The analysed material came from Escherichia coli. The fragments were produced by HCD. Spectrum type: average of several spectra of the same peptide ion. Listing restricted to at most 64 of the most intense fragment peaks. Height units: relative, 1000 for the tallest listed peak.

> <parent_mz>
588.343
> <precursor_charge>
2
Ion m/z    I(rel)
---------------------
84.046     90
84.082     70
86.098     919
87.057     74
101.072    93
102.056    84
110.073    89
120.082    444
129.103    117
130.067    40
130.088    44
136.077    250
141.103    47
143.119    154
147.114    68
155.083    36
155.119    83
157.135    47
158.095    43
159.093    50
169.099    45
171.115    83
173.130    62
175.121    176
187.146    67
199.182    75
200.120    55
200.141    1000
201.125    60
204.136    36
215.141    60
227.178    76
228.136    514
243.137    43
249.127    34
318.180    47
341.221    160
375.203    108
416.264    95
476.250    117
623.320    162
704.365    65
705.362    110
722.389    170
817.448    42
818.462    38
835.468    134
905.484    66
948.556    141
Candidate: (cam)-GILIVFTGNGK
P(correct): 90%
Alternatives: (cam)-GIIIVFTGNGK - 5%
Formula: C54H90N14O15
Share of listed intensity explained: 69%
Bond coverage: 9 of 10
Order not fixed by the main ion series: G1-I2
Assignments (best match):
84.082: imm. K-NH3
86.098: imm. L/I
87.057: a(1)+
120.082: imm. F
129.103: y(1)-H2O+
130.088: y(1)-NH3+
147.114: y(1)+
199.182: internal IL-CO
200.141: a(2)+
204.136: y(2)+
227.178: internal IL
228.136: b(2)+
249.127: internal FT
318.180: y(3)+
341.221: b(3)+
375.203: y(4)+
476.250: y(5)+
623.320: y(6)+
705.362: y(7)-NH3+
722.389: y(7)+
835.468: y(8)+
948.556: y(9)+